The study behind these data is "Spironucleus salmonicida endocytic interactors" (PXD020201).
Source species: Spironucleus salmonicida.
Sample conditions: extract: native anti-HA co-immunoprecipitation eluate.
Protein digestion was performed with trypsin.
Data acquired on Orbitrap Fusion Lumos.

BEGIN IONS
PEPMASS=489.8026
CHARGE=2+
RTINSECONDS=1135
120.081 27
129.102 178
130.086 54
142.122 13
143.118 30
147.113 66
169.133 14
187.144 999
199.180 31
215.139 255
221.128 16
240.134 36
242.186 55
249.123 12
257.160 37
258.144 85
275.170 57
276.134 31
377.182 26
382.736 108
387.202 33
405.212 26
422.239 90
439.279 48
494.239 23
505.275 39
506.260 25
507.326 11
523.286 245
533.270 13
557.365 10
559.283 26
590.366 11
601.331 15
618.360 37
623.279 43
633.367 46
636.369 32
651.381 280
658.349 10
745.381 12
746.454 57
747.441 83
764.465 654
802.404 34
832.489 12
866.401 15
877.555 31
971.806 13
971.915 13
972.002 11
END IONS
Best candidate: TIIKTFQK (confidence 99%)
Mods: none
Formula: C46H79N11O12
Monoisotopic mass: 977.5910 Da
Mass error: -0.3 ppm
Bonds covered: 7 of 7
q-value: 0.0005
Order taken from the database: none
Labelled peaks: 147.113 y1, 275.170 y2, 422.239 y3, 523.286 y4, 651.381 y5, 764.465 y6, 382.736 y6 2+, 877.555 y7, 439.279 y7 2+, 215.139 b2, 557.365 b5, 832.489 b7, 129.102 y1-H2O, 130.086 y1-NH3, 257.160 y2-H2O, 258.144 y2-NH3, 405.212 y3-NH3, 505.275 y4-H2O, 506.260 y4-NH3, 633.367 y5-H2O, 746.454 y6-H2O, 747.441 y6-NH3, 187.144 a2, 221.128 int TF-CO, 242.186 int IK, 249.123 int TF, 276.134 int FQ, 377.182 int TFQ, 120.081 imm F